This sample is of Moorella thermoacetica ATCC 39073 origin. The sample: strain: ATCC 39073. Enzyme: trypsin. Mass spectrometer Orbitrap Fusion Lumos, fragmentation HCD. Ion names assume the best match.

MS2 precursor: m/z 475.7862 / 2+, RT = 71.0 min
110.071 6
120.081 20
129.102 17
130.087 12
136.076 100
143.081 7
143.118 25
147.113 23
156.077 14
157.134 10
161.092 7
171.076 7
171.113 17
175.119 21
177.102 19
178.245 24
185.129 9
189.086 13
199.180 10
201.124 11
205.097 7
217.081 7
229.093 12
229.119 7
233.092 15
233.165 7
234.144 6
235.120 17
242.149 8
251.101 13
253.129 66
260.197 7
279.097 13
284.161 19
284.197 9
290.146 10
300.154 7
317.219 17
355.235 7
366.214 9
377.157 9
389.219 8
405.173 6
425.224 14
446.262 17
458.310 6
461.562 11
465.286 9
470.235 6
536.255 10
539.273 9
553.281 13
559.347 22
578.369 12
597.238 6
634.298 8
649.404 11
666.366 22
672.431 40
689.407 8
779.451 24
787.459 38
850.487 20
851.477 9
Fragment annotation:
156.077  y1+
253.129  y2+
366.214  y3+
465.286  y4+
578.369  y5+
649.404  y6+
189.086  b2+
235.120  y2-H2O+
171.076  b2-H2O+
284.161  b3-H2O+
161.092  a2+
110.071  imm H
Proposed peptides: {"STLALVLPH": "99%"}
PTMs: none | Elemental formula: C44H75N11O12 | Calculated mass: 949.5597 Da | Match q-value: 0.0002 | Observed mass: 949.558 Da
Probable co-eluting peptide: VAIIQFMK (2+, m/z 475.28): y1+ 147.113, b2+ 171.113, b3+ 284.197, y3+ 425.224, y4+ 553.281, y5+ 666.366, y6+ 779.451, y7+ 850.487